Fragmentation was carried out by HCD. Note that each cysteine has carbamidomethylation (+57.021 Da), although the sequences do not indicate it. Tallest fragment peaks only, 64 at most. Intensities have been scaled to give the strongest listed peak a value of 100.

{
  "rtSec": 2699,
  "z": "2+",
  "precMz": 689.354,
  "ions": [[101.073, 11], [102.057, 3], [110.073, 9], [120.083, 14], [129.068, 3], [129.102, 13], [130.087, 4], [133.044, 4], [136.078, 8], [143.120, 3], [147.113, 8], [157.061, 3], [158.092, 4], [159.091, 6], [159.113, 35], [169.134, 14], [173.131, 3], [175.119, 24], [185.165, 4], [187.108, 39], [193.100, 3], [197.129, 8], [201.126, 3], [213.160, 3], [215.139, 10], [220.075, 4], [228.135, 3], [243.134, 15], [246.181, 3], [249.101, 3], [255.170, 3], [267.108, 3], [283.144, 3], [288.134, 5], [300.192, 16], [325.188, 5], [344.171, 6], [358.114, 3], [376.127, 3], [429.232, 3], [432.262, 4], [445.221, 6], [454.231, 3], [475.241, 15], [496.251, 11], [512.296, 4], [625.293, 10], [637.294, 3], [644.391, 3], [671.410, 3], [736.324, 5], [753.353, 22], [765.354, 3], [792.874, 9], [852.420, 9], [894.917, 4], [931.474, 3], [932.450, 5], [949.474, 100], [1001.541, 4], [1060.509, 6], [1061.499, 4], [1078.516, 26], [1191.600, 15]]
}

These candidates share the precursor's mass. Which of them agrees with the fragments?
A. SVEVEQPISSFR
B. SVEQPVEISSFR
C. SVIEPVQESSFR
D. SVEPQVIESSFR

C

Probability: 0.99
Assigned peaks:
  120.083 imm F
  158.092 y1-NH3
  159.113 a2
  169.134 internal PV-CO
  175.119 y1
  185.165 internal VI-CO
  187.108 b2
  197.129 internal PV
  213.160 internal VI
  215.139 internal IE-CO
  228.135 internal VQ
  243.134 internal IE
  300.192 b3
  325.188 internal PVQ
  429.232 b4
  454.231 internal EPVQ
  475.241 y8²⁺
  496.251 y4
  625.293 y5
  736.324 y6-NH3
  753.353 y6
  852.420 y7
  932.450 y8-NH3
  949.474 y8
  1060.509 y9-H2O
  1061.499 y9-NH3
  1078.516 y9
  1191.600 y10